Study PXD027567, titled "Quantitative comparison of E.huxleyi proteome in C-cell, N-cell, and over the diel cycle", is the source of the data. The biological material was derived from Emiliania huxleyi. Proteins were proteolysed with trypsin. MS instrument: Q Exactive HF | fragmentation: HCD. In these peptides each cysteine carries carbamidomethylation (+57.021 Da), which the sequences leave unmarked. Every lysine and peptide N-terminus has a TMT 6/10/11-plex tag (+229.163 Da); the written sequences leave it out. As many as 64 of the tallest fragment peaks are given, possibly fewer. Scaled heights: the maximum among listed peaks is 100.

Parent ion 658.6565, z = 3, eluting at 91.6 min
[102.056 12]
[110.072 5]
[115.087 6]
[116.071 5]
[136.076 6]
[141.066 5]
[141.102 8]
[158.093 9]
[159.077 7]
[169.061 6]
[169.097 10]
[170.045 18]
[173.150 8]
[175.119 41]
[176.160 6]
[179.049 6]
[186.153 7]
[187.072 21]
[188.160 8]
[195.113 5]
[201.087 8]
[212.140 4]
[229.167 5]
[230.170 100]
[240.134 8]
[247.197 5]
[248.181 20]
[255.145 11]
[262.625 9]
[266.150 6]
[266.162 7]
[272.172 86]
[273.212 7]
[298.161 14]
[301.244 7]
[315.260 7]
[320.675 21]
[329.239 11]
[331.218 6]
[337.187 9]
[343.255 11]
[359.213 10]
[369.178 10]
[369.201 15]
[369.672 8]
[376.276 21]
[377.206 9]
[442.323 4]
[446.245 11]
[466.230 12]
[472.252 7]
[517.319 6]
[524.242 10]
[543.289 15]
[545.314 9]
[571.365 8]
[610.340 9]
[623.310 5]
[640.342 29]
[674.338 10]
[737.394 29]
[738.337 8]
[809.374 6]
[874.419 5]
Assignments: 175.119 -> y1 +R, 272.172 -> y2 +P, 472.252 -> y4 +AE, 543.289 -> y5 +A, 640.342 -> y6 +P, 320.675 -> y6++, 737.394 -> y7 +P, 369.201 -> y7++, 377.206 -> b1 +M(ox), 524.242 -> b2 +M(ox), 623.310 -> b3 +V, 738.337 -> b4 +D, 809.374 -> b5 +A, 158.093 -> y1-NH3, 255.145 -> y2-NH3, 674.338 -> b4-CH4SO, 874.419 -> b6-CH4SO, 240.134 -> internal PAA, 266.150 -> internal PPA, 337.187 -> internal PPAA, 369.178 -> internal PAAE, 466.230 -> internal PPAAE, 102.056 -> imm. E, 230.170 -> intact tag
Match: M(ox)M(ox)VDAEGELPPAAEPR
How sure: very strong
Elemental formula: C80[13C]4H137N20[15N]O29S2
Calculated monoisotopic mass: 1972.9437 Da
Bonds covered: 11 of 15